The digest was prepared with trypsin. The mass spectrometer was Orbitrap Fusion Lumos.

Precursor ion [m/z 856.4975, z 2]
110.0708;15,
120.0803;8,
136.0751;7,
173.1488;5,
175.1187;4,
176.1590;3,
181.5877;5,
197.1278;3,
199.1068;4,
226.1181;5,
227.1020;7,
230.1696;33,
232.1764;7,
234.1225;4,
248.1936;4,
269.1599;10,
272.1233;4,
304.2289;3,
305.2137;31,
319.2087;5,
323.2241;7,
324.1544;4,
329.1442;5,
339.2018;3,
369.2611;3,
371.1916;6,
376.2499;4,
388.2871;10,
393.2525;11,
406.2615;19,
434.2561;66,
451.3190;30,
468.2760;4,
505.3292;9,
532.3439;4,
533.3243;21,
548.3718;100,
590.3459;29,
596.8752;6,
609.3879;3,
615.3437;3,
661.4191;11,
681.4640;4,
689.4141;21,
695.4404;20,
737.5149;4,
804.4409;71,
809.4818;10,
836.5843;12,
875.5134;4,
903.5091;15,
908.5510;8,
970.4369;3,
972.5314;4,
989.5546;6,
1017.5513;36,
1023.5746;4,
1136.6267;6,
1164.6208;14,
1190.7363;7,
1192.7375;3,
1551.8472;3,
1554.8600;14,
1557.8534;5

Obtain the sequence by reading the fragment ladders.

Precursor m/z 856.4975, charge 2+, neutral mass 1710.980 Da.

y ladder, starting at 19.018 for water plus a proton, read from the C-terminus:
y1 451.3190: +432.3012 = K(+304.21)
y2 548.3718: +97.0528 = P
y3 695.4404: +147.0686 = F
y4 809.4818: +114.0414 = N
y5 908.5510: +99.0692 = V
y6 1023.5746: +115.0236 = D
The whole peptide (MH+) lies 688.41 above the last y ion, matching an unassigned stretch

Take a proton (1.007) as the start and read the b series from the N-terminus:
b1 434.2561: +433.2488 = E with the terminal +304.21
b2 533.3243: +99.0682 = V
b3 590.3459: +57.0216 = G
b4 689.4141: +99.0682 = V
b5 804.4409: +115.0268 = D
b6 903.5091: +99.0682 = V
b7 1017.5513: +114.0422 = N
b8 1164.6208: +147.0695 = F
Delta mass, final b ion to full peptide (MH+ minus water): 529.36 = a gap that could be K(+304.21) + P

Assigned peptide (+304.21)-EVGVDVNFPK(+304.21), theoretical mass 1710.980 Da.

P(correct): 0.99
Interpreted peaks: 120.0803 -> Imm-F, 272.1233 -> internal GVD, 305.2137 -> whole tag, 329.1442 -> internal DVN, 371.1916 -> internal VGVD, 406.2615 -> a1, 434.2561 -> b1, 451.3190 -> y1, 505.3292 -> a2, 533.3243 -> b2, 548.3718 -> y2, 590.3459 -> b3, 661.4191 -> a4, 689.4141 -> b4, 695.4404 -> y3, 804.4409 -> b5, 809.4818 -> y4, 875.5134 -> a6, 903.5091 -> b6, 908.5510 -> y5, 989.5546 -> a7, 1017.5513 -> b7, 1023.5746 -> y6, 1136.6267 -> a8, 1164.6208 -> b8